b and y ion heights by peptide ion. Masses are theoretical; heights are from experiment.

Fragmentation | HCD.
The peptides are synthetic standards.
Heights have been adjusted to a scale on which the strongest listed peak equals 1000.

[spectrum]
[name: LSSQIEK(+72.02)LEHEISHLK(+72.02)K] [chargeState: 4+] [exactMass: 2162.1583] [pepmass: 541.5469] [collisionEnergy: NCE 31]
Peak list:
	147.113,"488" = y1
	201.123,"1000" = b2
	288.155,"250" = b3
	299.190,"78" = y4(2+)
	342.706,"13" = y5(2+)
	347.229,"202" = y2
	355.201,"141" = y8(3+)
	456.233,"24" = b11(3+)
	460.313,"157" = y3
	463.769,"13" = y7(2+)
	502.616,"37" = y11(3+)
	583.324,"290" = y13(3+)
	596.820,"46" = y9(2+)
	597.372,"30" = y4
	606.320,"40" = b15(3+)
	626.011,"37" = y14(3+)
	653.362,"314" = y10(2+)
	658.341,"47" = b6
	684.032,"48" = y16(3+)
	684.404,"153" = y5
	753.420,"353" = y11(2+)
	797.488,"113" = y6
	817.941,"938" = y12(2+)
	874.483,"486" = y13(2+)
	926.531,"32" = y7
	938.512,"84" = y14(2+)
	1063.589,"161" = y8
	1192.632,"78" = y9
	1305.716,"10" = y10

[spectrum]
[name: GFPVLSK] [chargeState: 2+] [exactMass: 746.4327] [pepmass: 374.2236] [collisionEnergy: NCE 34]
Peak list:
	147.113,"1000" = y1
	205.097,"142" = b2
	234.145,"845" = y2
	272.179,"516" = y5(2+)
	347.229,"972" = y3
	446.297,"362" = y4
	543.350,"555" = y5

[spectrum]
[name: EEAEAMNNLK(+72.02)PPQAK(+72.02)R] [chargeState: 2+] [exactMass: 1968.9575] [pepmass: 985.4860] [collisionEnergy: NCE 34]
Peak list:
	175.119,"160" = y1
	259.092,"50" = b2
	330.130,"35" = b3
	375.235,"29" = y2
	446.272,"32" = y3
	671.383,"52" = y5
	768.436,"1000" = y6
	968.552,"153" = y7
	1081.636,"51" = y8
	1195.679,"65" = y9
	1309.722,"143" = y10
	1511.800,"52" = y12

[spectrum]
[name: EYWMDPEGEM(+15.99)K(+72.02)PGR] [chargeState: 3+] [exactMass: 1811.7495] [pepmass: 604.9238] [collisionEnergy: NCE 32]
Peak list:
	165.100,"137" = y3(2+)
	175.119,"920" = y1
	232.140,"429" = y2
	293.113,"213" = b2
	329.193,"1000" = y3
	338.676,"44" = y5(2+)
	403.197,"54" = y6(2+)
	529.309,"288" = y4
	544.756,"488" = y9(2+)
	602.269,"66" = y10(2+)
	676.345,"291" = y5
	725.260,"30" = b5
	760.829,"83" = y12(2+)
	805.387,"109" = y6
	862.409,"417" = y7
	991.451,"144" = y8
	1008.377,"32" = b8
	1088.504,"131" = y9
	1137.419,"34" = b9

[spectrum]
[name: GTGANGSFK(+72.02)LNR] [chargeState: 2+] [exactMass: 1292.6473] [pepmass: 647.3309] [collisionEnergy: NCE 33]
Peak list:
	159.076,"101" = b2
	175.119,"341" = y1
	216.098,"119" = b3
	287.135,"82" = b4
	289.162,"246" = y2
	401.178,"45" = b5
	402.246,"371" = y3
	458.199,"15" = b6
	504.267,"20" = y8(2+)
	560.275,"19" = b11(2+)
	602.362,"718" = y4
	749.430,"517" = y5
	836.462,"431" = y6
	893.484,"1000" = y7
	1007.527,"839" = y8
	1078.564,"101" = y9
	1119.543,"60" = b11
	1135.585,"253" = y10

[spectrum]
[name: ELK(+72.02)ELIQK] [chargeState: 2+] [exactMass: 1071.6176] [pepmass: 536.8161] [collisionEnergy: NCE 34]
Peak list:
	147.113,"425" = y1
	243.134,"208" = b2
	275.171,"571" = y2
	388.255,"455" = y3
	415.753,"244" = y6(2+)
	443.250,"585" = b3
	472.295,"77" = y7(2+)
	501.340,"513" = y4
	572.293,"58" = b4
	630.382,"1000" = y5
	685.377,"44" = b5
	798.461,"10" = b6
	830.498,"706" = y6
	943.582,"34" = y7

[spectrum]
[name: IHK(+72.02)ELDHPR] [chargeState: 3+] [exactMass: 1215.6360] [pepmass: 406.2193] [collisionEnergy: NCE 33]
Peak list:
	136.589,"16" = y2(2+)
	175.119,"448" = y1
	205.119,"236" = y3(2+)
	251.150,"281" = b2
	262.632,"23" = y4(2+)
	272.172,"1000" = y2
	290.658,"14" = b4(2+)
	319.174,"42" = y5(2+)
	409.231,"714" = y3
	451.266,"123" = b3
	483.754,"140" = y7(2+)
	524.258,"205" = y4
	552.283,"101" = y8(2+)
	580.309,"110" = b4
	637.342,"225" = y5
	693.393,"24" = b5
	766.384,"311" = y6
	808.420,"33" = b6
	966.500,"175" = y7

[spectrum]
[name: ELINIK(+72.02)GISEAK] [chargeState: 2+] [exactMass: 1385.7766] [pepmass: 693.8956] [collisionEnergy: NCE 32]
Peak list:
	147.113,"254" = y1
	243.134,"1000" = b2
	302.669,"30" = y6(2+)
	347.193,"235" = y3
	434.225,"406" = y4
	470.261,"99" = b4
	547.309,"91" = y5
	583.345,"59" = b5
	604.330,"659" = y6
	783.461,"10" = b6
	804.446,"624" = y7
	840.483,"283" = b7
	953.567,"29" = b8
	1031.573,"468" = y9
	1144.657,"157" = y10

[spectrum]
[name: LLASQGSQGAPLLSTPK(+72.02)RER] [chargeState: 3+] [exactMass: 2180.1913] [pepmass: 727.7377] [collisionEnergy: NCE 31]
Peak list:
	175.119,"251" = y1
	227.175,"532" = b2
	298.213,"159" = b3
	304.162,"56" = y2
	385.245,"157" = b4
	570.325,"76" = b6
	634.870,"187" = y10(2+)
	657.357,"87" = b7
	670.388,"17" = y11(2+)
	698.899,"405" = y12(2+)
	762.928,"78" = y13(2+)
	806.444,"252" = y14(2+)
	834.955,"1000" = y15(2+)
	858.479,"16" = y6
	898.984,"286" = y16(2+)
	939.526,"3" = b18(2+)
	942.500,"614" = y17(2+)
	978.019,"632" = y18(2+)
	1034.561,"100" = y19(2+)
	1123.611,"17" = b12
	1236.695,"10" = b13
	1323.727,"25" = b14

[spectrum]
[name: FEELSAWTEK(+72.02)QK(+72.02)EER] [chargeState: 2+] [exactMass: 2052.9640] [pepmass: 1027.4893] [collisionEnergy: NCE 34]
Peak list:
	175.119,"444" = y1
	277.118,"697" = b2
	304.162,"189" = y2
	406.161,"542" = b3
	433.204,"117" = y3
	519.245,"52" = b4
	606.277,"51" = b5
	633.320,"164" = y4
	761.379,"162" = y5
	768.370,"67" = y11(2+)
	961.495,"316" = y6
	1090.537,"339" = y7
	1191.585,"1000" = y8
	1377.664,"913" = y9
	1448.702,"452" = y10
	1535.734,"624" = y11
	1621.774,"107" = b12
	1648.818,"163" = y12

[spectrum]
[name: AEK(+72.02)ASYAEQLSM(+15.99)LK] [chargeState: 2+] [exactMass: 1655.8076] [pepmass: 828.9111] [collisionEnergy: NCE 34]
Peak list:
	147.113,"481" = y1
	201.087,"181" = b2
	260.197,"218" = y2
	401.203,"1000" = b3
	407.232,"117" = y3
	472.240,"98" = b4
	494.264,"477" = y4
	607.348,"191" = y5
	864.450,"146" = y7
	935.487,"333" = y8
	1098.550,"217" = y9
	1185.582,"548" = y10
	1256.619,"341" = y11